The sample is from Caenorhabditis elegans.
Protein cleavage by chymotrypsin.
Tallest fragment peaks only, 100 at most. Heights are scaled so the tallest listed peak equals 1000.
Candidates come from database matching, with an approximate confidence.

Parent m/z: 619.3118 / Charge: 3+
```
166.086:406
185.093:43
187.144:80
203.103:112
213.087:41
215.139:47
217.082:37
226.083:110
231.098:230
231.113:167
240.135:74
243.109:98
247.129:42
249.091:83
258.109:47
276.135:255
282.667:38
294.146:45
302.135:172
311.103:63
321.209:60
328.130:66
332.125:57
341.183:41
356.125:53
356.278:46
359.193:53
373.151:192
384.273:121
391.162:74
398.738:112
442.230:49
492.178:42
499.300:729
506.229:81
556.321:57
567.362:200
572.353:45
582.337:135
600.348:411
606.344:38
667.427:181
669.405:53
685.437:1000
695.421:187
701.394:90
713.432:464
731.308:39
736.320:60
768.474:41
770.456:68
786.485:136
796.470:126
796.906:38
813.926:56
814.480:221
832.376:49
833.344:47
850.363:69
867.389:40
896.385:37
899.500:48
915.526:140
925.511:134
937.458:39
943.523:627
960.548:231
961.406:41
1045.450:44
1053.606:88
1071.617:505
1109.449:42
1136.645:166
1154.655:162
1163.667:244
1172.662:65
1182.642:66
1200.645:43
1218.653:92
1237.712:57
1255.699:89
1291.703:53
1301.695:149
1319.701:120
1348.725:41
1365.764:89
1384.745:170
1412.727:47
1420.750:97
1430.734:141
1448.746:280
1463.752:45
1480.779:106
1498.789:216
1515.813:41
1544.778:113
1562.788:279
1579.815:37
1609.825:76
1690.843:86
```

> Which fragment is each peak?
[(166.086, "y(1)"), (187.144, "TL-CO internal"), (203.103, "TE-CO internal"), (213.087, "TE-H2O internal"), (215.139, "TL internal"), (217.082, "DT internal"), (231.098, "TE internal"), (243.109, "NQ internal"), (249.091, "M[+15.9949]T internal"), (276.135, "y(2)-H2O"), (294.146, "y(2)"), (341.183, "TEK-H2O internal"), (356.278, "a(3)"), (359.193, "TEK internal"), (384.273, "b(3)"), (391.162, "y(3)-NH3"), (398.738, "b(7)-H2O++"), (492.178, "M[+15.9949]TEN internal"), (499.300, "b(4)"), (506.229, "TEKM[+15.9949] internal"), (572.353, "a(5)"), (582.337, "b(5)-H2O"), (600.348, "b(5)"), (685.437, "a(6)"), (695.421, "b(6)-H2O"), (713.432, "b(6)"), (786.485, "a(7)"), (796.470, "b(7)-H2O"), (814.480, "b(7)"), (896.385, "y(7)-NH3"), (915.526, "a(8)"), (925.511, "b(8)-H2O"), (943.523, "b(8)"), (1053.606, "b(9)-H2O"), (1071.617, "b(9)"), (1154.655, "b(10)-CH4SO"), (1200.645, "b(10)-H2O"), (1218.653, "b(10)"), (1255.699, "b(11)-CH4SO"), (1291.703, "a(11)"), (1301.695, "b(11)-H2O"), (1319.701, "b(11)"), (1384.745, "b(12)-CH4SO"), (1420.750, "a(12)"), (1430.734, "b(12)-H2O"), (1448.746, "b(12)"), (1498.789, "b(13)-CH4SO"), (1544.778, "b(13)-H2O"), (1562.788, "b(13)"), (1690.843, "b(14)")]

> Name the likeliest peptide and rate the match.
RKVDTLTEKM[+15.9949]TENQF
Conf.: very high